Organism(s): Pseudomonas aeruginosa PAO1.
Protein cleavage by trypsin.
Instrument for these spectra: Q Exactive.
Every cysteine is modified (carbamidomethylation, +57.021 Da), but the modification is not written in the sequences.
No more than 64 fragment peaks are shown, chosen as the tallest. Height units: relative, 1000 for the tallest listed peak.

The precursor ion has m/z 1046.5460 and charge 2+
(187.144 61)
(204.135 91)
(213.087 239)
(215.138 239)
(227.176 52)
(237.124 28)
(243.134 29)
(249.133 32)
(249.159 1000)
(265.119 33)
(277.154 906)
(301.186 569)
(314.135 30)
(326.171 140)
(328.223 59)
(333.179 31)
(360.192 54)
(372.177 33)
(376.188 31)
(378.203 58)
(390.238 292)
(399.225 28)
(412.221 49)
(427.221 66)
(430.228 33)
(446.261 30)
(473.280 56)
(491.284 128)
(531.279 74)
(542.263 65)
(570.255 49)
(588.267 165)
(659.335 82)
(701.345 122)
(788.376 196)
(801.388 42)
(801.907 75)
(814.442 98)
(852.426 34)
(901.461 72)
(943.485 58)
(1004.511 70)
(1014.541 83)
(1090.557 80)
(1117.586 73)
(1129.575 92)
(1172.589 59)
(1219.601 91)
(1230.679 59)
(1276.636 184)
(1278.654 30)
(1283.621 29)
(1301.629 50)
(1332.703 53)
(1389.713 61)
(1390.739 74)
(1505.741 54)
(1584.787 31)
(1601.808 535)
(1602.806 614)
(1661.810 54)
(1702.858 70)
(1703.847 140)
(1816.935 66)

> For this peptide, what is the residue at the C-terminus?
Residue: lysine (K).

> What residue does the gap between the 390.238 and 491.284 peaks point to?
Taking the difference yields 101.046, in agreement with threonine (T), residue mass 101.048.

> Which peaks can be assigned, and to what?
y2	204.14
y3	301.19
y4	430.23
y5	531.28
y6	659.34
y7	788.38
y8	901.46
y9	1014.54
y10	1129.58
y11	1276.64
y12	1389.71
y14	1601.81
y15	1702.86
b2	277.15
b3	390.24
b4	491.28
y4-18	412.22
y14-17	1584.79
b4-18	473.28
a2	249.16
internal LT-28	187.14
internal PD	213.09
internal LT	215.14
internal IL	227.18
internal IE	243.13
internal TPD	314.14
internal PDI	326.17
internal ILT	328.22
internal DIF	376.19
internal LTPD	427.22
internal PDIFD	588.27
internal PDIFDL	701.35
y14 isotope	1602.81
y15 isotope	1703.85

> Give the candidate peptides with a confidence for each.
* YILTPDIFDLIEQTEPGK	99%

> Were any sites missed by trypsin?
No missed sites.